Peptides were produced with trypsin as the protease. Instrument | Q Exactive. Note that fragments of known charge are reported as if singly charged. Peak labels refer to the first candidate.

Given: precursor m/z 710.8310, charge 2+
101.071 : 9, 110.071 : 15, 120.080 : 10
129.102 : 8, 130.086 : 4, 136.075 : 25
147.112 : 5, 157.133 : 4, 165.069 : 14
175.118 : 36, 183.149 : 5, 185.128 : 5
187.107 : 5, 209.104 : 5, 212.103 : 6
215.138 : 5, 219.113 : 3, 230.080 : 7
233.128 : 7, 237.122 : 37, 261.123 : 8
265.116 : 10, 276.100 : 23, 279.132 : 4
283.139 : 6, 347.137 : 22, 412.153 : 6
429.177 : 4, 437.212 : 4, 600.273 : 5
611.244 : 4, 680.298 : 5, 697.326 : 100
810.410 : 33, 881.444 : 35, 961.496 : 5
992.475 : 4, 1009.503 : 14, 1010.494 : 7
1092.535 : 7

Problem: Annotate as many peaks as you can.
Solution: 175.118 y1 +R, 437.212 y3 +FD, 600.273 y4 +Y, 697.326 y5 +P, 810.410 y6 +L, 881.444 y7 +A, 1009.503 y8 +Q, 265.116 b2 +TY, 412.153 b3 +M[+15.9949], 611.244 b5 +QA, 680.298 y5-NH3, 992.475 y8-NH3, 1092.535 y9-CH4SO, 237.122 a2, 157.133 int. AL-CO, 185.128 int. AL, 233.128 int. PY-CO, 261.123 int. PY, 276.100 int. M[+15.9949]Q, 347.137 int. M[+15.9949]QA, 101.071 imm(Q), 120.080 imm(F), 136.075 imm(Y)

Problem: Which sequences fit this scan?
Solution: TYM[+15.9949]QALPYFDR (prob. 0.99)